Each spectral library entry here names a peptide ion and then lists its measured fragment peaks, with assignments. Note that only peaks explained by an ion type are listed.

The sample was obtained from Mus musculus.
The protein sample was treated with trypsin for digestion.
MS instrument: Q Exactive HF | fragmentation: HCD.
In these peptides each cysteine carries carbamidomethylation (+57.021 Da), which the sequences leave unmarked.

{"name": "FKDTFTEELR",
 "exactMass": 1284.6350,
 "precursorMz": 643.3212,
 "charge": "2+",
 "mass": [120.081, 158.092, 175.118, 259.144, 276.170, 288.201, 391.196, 417.243, 560.784, 569.786, 647.335, 794.400, 895.448, 992.461, 1010.474],
 "abundance": [40.03, 7.72, 36.16, 6.72, 16.11, 25.80, 11.99, 8.68, 3.06, 8.85, 22.61, 16.72, 33.71, 7.97, 100.00],
 "annotation": ["imm F", "y1-17", "y1", "b2-17", "b2", "y2", "b3", "y3", "y9-18^2+", "y9^2+", "y5", "y6", "y7", "y8-18", "y8"]}
Reliability: high

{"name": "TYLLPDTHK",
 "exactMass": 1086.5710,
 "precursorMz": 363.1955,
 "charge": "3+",
 "mass": [129.102, 130.086, 136.075, 147.112, 237.122, 265.117, 266.159, 284.171, 299.152, 367.205, 378.202, 385.217, 500.245, 579.290, 597.297],
 "abundance": [53.68, 29.94, 91.45, 36.03, 100.00, 24.00, 14.48, 16.58, 4.26, 5.22, 3.16, 16.30, 4.39, 17.73, 50.90],
 "annotation": ["y1-18", "y1-17", "imm Y", "y1", "a2", "b2", "y2-18", "y2", "y5^2+", "y3-18", "b3", "y3", "y4", "y5-18", "y5"]}
Reliability: high

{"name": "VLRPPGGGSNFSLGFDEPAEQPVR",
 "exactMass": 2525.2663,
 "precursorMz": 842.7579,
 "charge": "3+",
 "mass": [120.080, 141.101, 169.096, 173.128, 175.118, 177.101, 185.164, 201.122, 205.097, 213.158, 235.106, 245.075, 263.100, 298.138, 320.122, 354.213, 369.258, 371.238, 398.717, 426.198, 433.205, 499.296, 541.789, 576.301, 576.795, 585.305, 628.340, 632.841, 641.844, 670.362, 699.379, 743.888, 779.403, 796.427, 821.455, 907.473, 925.467, 935.501, 1040.494, 1054.575, 1082.563, 1141.599, 1151.592, 1169.620, 1187.567, 1244.584, 1254.692, 1282.692, 1339.709, 1357.677, 1444.720, 1601.781],
 "abundance": [51.76, 4.96, 6.70, 5.72, 15.26, 8.24, 10.31, 5.07, 2.82, 4.69, 4.56, 7.13, 7.41, 4.48, 10.97, 4.21, 24.44, 35.50, 14.28, 7.91, 5.46, 22.11, 11.28, 11.40, 7.07, 12.76, 9.31, 7.40, 6.71, 9.35, 9.86, 5.12, 4.93, 100.00, 7.32, 8.97, 32.64, 21.78, 40.23, 8.38, 8.62, 5.44, 11.61, 39.04, 18.74, 58.11, 10.46, 12.21, 13.42, 13.93, 8.18, 5.86],
 "annotation": ["imm F", "internal-PA-28", "internal-PA", "internal-SL-28", "y1", "internal-GF-28", "a2", "internal-SL", "internal-GF", "b2", "internal-FS", "internal-DE", "internal-FD", "internal-EPA", "internal-GFD", "y3-17", "b3", "y3", "y7^2+", "internal-PAEQ", "internal-LGFD", "y4", "b11^2+", "b12-18^2+", "b12-17^2+", "b12^2+", "y5", "b13-18^2+", "b13^2+", "b14^2+", "y6", "b15^2+", "y7-17", "y7", "b9", "y8-18", "y8", "b10", "y9", "a11", "b11", "a12", "b12-18", "b12", "y10", "y11", "a13", "b13", "b14", "y12", "y13", "b16"]}
Reliability: high